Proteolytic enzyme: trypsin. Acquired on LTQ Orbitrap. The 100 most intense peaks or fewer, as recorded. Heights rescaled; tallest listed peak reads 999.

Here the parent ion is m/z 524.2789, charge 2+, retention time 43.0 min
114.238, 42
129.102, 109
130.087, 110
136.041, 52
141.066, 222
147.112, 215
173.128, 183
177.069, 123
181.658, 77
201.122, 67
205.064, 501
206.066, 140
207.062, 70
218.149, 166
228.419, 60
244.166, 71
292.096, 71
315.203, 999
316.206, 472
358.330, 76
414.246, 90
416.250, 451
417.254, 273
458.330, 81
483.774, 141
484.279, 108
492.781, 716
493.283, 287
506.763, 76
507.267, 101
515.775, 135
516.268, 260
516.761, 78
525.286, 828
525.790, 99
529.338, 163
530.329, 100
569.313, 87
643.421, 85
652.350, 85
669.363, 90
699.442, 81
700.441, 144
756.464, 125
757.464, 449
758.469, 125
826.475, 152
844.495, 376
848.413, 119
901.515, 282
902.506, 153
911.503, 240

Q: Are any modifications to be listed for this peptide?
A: Yes - oxidation on M1.

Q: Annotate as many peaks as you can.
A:
- 129.102: y1-H2O
- 130.087: y1-NH3
- 141.066: b2-CH4SO
- 147.112: y1
- 177.069: a2
- 201.122: y2-NH3
- 205.064: b2
- 206.066: b2 isotope
- 218.149: y2
- 292.096: b3
- 315.203: y3
- 316.206: y3 isotope
- 416.250: y4
- 417.254: y4 isotope
- 515.775: precursor-NH3 2+
- 529.338: y5
- 699.442: y7
- 756.464: y8
- 826.475: y9-NH3

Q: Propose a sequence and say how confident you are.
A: M(ox)GSGGLITPAK
Assignment confidence: confident, 99%

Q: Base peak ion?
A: The ion at m/z 315.203 is y3, corresponding to the last 3 residues (PAK), charge 1+.